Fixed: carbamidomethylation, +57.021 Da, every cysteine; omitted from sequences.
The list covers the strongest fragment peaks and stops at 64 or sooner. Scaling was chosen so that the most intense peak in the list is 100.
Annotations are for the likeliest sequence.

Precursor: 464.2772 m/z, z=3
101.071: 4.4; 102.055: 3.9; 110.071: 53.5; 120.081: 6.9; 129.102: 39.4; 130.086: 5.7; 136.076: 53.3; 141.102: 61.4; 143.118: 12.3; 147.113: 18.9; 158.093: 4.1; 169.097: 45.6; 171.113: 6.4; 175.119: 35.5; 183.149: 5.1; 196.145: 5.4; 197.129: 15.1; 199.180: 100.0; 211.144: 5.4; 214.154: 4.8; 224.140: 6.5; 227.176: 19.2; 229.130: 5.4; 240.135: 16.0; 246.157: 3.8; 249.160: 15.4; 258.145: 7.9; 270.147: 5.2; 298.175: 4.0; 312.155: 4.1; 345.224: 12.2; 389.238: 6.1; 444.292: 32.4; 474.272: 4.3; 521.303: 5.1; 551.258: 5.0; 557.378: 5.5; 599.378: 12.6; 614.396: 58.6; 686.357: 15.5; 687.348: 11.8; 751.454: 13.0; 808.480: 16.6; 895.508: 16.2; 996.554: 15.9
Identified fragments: 110.071 = imm H, 141.102 = int PA-CO, 143.118 = int GI-CO, 158.093 = y1-NH3, 169.097 = int PA, 171.113 = int GI, 175.119 = y1, 183.149 = int LP-CO, 199.180 = a2, 211.144 = int LP, 227.176 = b2, 229.130 = y2-NH3, 246.157 = y2, 270.147 = int PAT, 345.224 = y3, 444.292 = y4, 474.272 = b10 2+, 551.258 = int PATSGH, 557.378 = y5, 614.396 = y6, 751.454 = y7, 808.480 = y8, 895.508 = y9, 996.554 = y10
Sequence: LLPATSGHGIVVAR
Confidence: very high
Mods: none; Molecular formula: C62H107N19O17; Theoretical neutral mass: 1389.8092 Da; Intensity explained: 67%; Cleavages seen: 11 of 13; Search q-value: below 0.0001; Residues whose order the peaks leave open: P3-A4

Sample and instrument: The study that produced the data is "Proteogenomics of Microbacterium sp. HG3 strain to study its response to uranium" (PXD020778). Biological source: Microbacterium sp. Sample conditions: strain: HG3. Cleaved with trypsin. MS instrument: Q Exactive HF.